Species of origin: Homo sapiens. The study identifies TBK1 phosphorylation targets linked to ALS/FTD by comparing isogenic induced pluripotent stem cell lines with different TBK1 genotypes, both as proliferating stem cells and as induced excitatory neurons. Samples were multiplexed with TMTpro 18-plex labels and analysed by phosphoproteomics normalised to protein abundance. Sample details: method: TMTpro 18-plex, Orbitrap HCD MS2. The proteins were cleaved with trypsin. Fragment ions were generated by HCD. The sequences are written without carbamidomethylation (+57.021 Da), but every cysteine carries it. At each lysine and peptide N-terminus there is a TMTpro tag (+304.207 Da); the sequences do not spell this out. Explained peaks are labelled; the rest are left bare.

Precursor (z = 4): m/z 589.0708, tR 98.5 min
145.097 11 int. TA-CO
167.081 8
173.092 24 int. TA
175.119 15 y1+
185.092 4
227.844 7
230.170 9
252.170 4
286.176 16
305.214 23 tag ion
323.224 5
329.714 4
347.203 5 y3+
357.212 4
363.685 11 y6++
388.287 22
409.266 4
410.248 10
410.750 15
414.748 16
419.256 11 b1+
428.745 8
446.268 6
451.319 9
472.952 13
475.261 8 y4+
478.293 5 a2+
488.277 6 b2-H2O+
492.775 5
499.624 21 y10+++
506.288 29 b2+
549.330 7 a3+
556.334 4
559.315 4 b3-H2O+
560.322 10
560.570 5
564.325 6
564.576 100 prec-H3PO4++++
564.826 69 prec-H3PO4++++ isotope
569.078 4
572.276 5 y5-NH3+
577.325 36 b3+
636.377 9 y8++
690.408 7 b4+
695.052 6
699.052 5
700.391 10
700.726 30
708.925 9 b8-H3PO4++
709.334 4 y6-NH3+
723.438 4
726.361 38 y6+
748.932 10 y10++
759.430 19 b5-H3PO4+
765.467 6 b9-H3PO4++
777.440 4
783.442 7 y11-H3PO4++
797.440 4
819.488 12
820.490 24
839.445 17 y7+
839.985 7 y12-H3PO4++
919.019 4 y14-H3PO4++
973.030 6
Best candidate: NSAIS[Phospho]PQKIHNQTAR
ID confidence: 0.99
Mods: phosphorylation on S5
Calculated monoisotopic mass: 2352.2560 Da
Share of listed intensity explained: 64%
Backbone bonds with an ion: 11 of 14
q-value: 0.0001
Taxon: Homo sapiens
Precursor neutral mass: 2352.254 Da